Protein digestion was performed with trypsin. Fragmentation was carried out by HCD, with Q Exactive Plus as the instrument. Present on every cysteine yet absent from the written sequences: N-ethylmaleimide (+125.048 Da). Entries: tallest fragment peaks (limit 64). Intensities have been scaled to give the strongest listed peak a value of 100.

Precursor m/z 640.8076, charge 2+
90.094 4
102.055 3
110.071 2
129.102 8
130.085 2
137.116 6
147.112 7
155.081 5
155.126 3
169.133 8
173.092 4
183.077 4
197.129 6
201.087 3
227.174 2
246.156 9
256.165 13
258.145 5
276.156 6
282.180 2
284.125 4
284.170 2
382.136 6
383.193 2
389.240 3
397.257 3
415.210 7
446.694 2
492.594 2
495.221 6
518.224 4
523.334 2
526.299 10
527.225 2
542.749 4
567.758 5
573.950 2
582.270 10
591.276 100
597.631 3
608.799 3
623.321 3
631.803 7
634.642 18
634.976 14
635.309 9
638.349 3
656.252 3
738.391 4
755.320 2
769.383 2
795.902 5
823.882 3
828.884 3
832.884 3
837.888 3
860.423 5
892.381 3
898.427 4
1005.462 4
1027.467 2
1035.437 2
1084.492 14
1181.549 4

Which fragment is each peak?
y1 = 147.112, y2 = 276.156, y3 = 389.240, y4 = 526.299, y6 = 769.383, y7 = 898.427, y8 = 1027.467, y9 = 1084.492, y9 2+ = 542.749, y10 = 1181.549, y10 2+ = 591.276, b2 = 197.129, b4 = 383.193, b7 = 755.320, b8 = 892.381, b8 2+ = 446.694, b9 = 1005.462, b10 2+ = 567.758, y1-H2O = 129.102, y1-NH3 = 130.085, y2-H2O = 258.145, y5-H2O = 623.321, y10-H2O 2+ = 582.270, a2 = 169.133, p-H2O 2+ = 631.803, internal-PG = 155.081, internal-PGE = 284.125, internal-DHIE = 495.221, internal-PGEEQD = 656.252, immonium E = 102.055, immonium H = 110.071

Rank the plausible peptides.
VPGEEQDHIEK
Assignment confidence: 90%

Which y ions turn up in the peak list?
y1, y2, y3, y4, y6, y7, y8, y9 and y10.

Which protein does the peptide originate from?
Carnitine O-octanoyltransferase, isoform A (CROT, Q9VB02), residues 173 to 183.

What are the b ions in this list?
b2, b4, b7, b8, b9 and b10.

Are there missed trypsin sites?
The peptide contains none.